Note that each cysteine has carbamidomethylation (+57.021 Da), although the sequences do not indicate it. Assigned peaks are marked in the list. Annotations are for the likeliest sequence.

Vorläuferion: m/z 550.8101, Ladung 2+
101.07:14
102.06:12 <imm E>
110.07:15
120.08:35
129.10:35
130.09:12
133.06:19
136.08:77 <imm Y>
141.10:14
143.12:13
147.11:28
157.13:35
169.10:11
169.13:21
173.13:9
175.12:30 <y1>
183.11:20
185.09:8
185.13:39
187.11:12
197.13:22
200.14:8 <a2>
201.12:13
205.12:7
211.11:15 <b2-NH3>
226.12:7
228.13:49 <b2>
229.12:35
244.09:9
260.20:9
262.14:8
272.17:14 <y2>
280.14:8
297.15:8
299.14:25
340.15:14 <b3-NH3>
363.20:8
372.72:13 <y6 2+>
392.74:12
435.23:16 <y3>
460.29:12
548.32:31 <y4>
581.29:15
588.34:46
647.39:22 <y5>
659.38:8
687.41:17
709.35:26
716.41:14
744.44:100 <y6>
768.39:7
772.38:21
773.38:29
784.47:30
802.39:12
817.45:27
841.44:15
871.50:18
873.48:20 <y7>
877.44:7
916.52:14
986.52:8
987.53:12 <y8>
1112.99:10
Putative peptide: LNEPVIYPR [99%]
Chemical formula: C51H81N13O14
Calculated monoisotopic mass: 1099.6026 Da
Error: +2.8 ppm
Backbone bonds with an ion: 8 of 8
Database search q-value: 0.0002
Taxon: Mycobacterium tuberculosis
Residues whose order the peaks leave open: none

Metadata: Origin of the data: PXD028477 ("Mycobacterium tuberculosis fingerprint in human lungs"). Species listed for the study: Homo sapiens and Mycobacterium tuberculosis H37Rv. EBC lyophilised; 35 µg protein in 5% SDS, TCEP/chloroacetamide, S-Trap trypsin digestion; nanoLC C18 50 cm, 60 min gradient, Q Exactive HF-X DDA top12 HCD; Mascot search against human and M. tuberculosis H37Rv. Conditions of this sample: material: exhaled breath condensate; extract: total protein, trypsin digest. Digestion: trypsin. Note that the instrument was Q Exactive HF-X.